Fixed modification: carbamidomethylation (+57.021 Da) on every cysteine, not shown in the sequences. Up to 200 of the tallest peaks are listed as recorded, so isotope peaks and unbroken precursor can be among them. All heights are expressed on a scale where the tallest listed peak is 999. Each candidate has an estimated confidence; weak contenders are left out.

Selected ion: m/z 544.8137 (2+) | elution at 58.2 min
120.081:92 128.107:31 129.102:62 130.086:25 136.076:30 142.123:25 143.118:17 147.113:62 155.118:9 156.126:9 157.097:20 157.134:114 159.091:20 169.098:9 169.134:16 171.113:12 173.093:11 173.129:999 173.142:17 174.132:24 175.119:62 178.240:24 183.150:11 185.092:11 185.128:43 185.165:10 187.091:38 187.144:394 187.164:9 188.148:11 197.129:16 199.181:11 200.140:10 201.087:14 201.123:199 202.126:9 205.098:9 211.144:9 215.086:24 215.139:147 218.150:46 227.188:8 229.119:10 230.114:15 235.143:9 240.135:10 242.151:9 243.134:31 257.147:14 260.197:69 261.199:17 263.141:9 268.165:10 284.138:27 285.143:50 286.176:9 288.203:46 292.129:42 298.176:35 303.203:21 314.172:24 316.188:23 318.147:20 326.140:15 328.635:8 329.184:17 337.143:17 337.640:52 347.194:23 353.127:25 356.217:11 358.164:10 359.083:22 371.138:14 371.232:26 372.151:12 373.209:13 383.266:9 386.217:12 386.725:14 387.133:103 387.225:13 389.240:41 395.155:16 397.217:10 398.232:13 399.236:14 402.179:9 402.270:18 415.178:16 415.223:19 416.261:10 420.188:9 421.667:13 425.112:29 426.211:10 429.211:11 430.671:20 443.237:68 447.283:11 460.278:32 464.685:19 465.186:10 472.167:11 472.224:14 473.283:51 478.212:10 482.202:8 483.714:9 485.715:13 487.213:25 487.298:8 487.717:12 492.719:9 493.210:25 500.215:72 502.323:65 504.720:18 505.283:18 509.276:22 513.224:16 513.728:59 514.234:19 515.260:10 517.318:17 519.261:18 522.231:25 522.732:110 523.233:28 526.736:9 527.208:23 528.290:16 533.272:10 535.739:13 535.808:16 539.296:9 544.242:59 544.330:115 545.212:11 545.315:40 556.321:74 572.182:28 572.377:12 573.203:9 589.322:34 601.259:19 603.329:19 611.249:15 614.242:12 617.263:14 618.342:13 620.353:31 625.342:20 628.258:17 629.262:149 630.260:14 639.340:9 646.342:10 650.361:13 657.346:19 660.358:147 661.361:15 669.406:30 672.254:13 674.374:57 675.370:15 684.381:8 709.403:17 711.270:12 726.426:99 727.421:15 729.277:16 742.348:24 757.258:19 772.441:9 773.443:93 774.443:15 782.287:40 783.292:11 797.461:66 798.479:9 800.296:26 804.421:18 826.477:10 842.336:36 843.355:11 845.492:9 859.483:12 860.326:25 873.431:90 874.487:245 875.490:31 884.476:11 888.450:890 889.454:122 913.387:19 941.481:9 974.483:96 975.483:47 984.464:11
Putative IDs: {"TLTLAEIEAK": 0.50, "TLTLAELEAK": 0.50}
I/L variants: identical fragment masses.
Precursor neutral mass: 1087.613 Da
Fragment matches (first sequence):
129.102 y1-H2O
130.086 y1-NH3
147.113 y1
187.144 a2
188.148 a2 13C
197.129 b2-H2O
200.140 y2-H2O
201.123 y2-NH3
202.126 y2-NH3 13C
215.139 b2
218.150 y2
268.165 int TLA-H2O
286.176 int TLA
298.176 b3-H2O
314.172 int LAE
316.188 b3
329.184 y3-H2O
347.194 y3
415.223 int TLAE
460.278 y4
535.808 precursor-H2O(2+)
589.322 y5
660.358 y6
661.361 y6 13C
773.443 y7
774.443 y7 13C
874.487 y8
875.490 y8 13C

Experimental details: The sample was prepared from Moorella thermoacetica ATCC 39073. Recorded for this sample: strain: ATCC 39073. Cleavage enzyme: trypsin. Which instrument and fragmentation? Orbitrap Fusion Lumos and HCD.